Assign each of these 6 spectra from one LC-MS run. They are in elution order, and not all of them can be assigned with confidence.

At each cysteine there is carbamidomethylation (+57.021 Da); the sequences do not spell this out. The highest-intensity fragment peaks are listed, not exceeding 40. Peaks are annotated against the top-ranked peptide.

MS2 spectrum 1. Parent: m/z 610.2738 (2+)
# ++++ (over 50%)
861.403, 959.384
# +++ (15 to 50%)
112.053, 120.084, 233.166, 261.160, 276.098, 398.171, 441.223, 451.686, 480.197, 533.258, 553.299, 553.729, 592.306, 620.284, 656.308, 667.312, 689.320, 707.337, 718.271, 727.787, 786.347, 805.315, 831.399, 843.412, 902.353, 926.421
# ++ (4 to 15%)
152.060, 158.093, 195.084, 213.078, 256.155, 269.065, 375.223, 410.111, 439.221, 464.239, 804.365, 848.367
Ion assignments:
464.239 y4
718.271 y6
805.315 y7
902.353 y8
451.686 y8^2+
959.384 y9
480.197 y9^2+
553.729 y10^2+
261.160 b2
158.093 y1-NH3
533.258 y5-H3PO4
707.337 y7-H3PO4
861.403 y9-H3PO4
233.166 a2
Call: IFGPSSS(ph)TTSR
Est. probability: 0.45
Also possible: IFGPSSSTTS(ph)R, 0.20; IFGPSSSTT(ph)SR, 0.10; IFGPSSST(ph)TSR, 0.10
Precursor neutral mass: 1218.533 Da

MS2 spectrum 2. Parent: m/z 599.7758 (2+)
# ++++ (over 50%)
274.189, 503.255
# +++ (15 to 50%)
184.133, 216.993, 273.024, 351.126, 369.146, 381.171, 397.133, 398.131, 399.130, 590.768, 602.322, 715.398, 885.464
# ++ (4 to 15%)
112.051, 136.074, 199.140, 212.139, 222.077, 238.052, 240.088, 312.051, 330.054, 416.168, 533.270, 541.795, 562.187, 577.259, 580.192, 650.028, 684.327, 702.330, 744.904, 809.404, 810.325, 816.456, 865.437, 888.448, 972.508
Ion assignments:
274.189 y2
503.255 y4
602.322 y5
715.398 y6
816.456 y7
810.325 b7
885.464 y8-H3PO4
972.508 y9-H3PO4
580.192 b5-NH3
590.768 p-H2O^2+
Call: QSS(ph)TLVNDVR
Est. probability: 0.70
Also possible: QS(ph)STLVNDVR, 0.30
Precursor neutral mass: 1197.537 Da

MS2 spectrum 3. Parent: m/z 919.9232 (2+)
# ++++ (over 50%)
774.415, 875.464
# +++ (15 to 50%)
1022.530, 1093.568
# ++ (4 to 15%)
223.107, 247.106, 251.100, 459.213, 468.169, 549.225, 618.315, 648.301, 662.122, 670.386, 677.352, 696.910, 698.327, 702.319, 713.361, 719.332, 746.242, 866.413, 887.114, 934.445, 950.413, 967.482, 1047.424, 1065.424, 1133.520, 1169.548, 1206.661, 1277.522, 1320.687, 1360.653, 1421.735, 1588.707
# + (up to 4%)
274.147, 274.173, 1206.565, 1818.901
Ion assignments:
677.352 y5
774.415 y6
875.464 y7
1022.530 y8
1093.568 y9
1206.661 y10
1320.687 y11
1421.735 y12
251.100 b2
1065.424 b9
648.301 b6-H3PO4
719.332 b7-H3PO4
866.413 b8-H3PO4
1047.424 b9-H2O
223.107 a2
Call: SYS(ph)TNLAFTPPEYLR
Est. probability: 0.85
Also possible: SYST(ph)NLAFTPPEYLR, 0.05; S(ph)YSTNLAFTPPEYLR, 0.05
Mass error: +1.7 ppm
Precursor neutral mass: 1837.832 Da

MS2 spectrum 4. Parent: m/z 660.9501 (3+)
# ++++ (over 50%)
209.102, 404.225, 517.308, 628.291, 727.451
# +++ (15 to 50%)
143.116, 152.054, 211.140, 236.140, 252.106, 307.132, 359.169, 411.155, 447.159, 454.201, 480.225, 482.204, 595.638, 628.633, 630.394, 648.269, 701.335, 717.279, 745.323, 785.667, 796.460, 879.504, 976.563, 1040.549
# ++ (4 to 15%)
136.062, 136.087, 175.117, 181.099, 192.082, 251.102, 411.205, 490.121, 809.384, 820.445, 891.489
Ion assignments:
175.117 y1
404.225 y4
517.308 y5
630.394 y6
727.451 y7
209.102 b2
482.204 b5
796.460 y8-H3PO4
1040.549 y10-H3PO4
701.335 y13-H3PO4^2+
809.384 y15-H3PO4^2+
648.269 b7-H3PO4
745.323 b8-H3PO4
454.201 a5
628.291 p-H3PO4^3+
Call: AHGTDPS(ph)PPM(ox)S(ph)PILGATR
Est. probability: 0.99
Mass error: +3.6 ppm
Precursor neutral mass: 1979.828 Da

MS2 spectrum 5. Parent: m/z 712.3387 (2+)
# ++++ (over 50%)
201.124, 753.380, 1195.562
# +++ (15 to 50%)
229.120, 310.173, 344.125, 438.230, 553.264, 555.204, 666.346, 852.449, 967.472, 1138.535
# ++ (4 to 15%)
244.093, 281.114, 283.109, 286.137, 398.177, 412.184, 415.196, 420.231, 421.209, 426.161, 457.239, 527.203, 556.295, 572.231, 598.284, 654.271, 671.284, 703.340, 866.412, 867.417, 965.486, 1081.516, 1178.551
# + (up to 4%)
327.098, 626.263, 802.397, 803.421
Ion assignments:
310.173 y2
438.230 y3
553.264 y4
666.346 y5
753.380 y6
852.449 y7
967.472 y8
1081.516 y9
1138.535 y10
1195.562 y11
598.284 y11^2+
229.120 b2
286.137 b3
572.231 b6
421.209 y3-NH3
555.204 b6-NH3
654.271 b7-NH3
201.124 a2
703.340 p-H2O^2+
244.093 internal DQ
Call: DIGGNDVSLDQYK
Est. probability: 0.99
Mass error: +0.1 ppm
Protein: Probable glutathione peroxidase 2 (GPX2, O04922)
Protein positions: 16-28
Precursor neutral mass: 1422.663 Da

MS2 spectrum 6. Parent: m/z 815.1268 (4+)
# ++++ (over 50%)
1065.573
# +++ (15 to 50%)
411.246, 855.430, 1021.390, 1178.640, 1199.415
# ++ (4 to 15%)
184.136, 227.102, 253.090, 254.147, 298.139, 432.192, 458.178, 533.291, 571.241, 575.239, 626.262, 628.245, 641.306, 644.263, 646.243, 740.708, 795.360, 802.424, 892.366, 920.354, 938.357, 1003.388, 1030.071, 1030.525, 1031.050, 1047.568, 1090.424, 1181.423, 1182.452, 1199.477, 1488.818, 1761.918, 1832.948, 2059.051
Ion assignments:
411.246 y3
641.306 y5
855.430 y7
1065.573 y9
533.291 y9^2+
1178.640 y10
1488.818 y14
802.424 y15^2+
1761.918 y17
1832.948 y18
2059.051 y20
575.239 b5
938.357 b8
1047.568 y9-H2O
644.263 b6-H3PO4
920.354 b8-H2O
1021.390 b9-H2O
1181.423 b10-H2O
227.102 internal PE
298.139 internal PEA
Call: ESDRSS(ph)PVTCPEASADGPGVLPITIDDHVR
Est. probability: 0.85
Mass error: +2.3 ppm
Precursor neutral mass: 3256.478 Da

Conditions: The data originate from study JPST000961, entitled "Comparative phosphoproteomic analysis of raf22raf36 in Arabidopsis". The origin of the sample is Arabidopsis thaliana. The study examines how the Raf-like kinases Raf36 and Raf22, which act downstream of SnRK2 kinases, shape abscisic acid (ABA) signalling in Arabidopsis. Phosphoproteomes of wild-type and raf22raf36-1 double mutant plants were compared to find proteins phosphorylated downstream of these kinases. Phosphopeptide-enriched protein digests from Arabidopsis plants analysed by LC-MS/MS on a TripleTOF 5600. The protein sample was treated with trypsin for digestion. The instrument was TripleTOF 5600.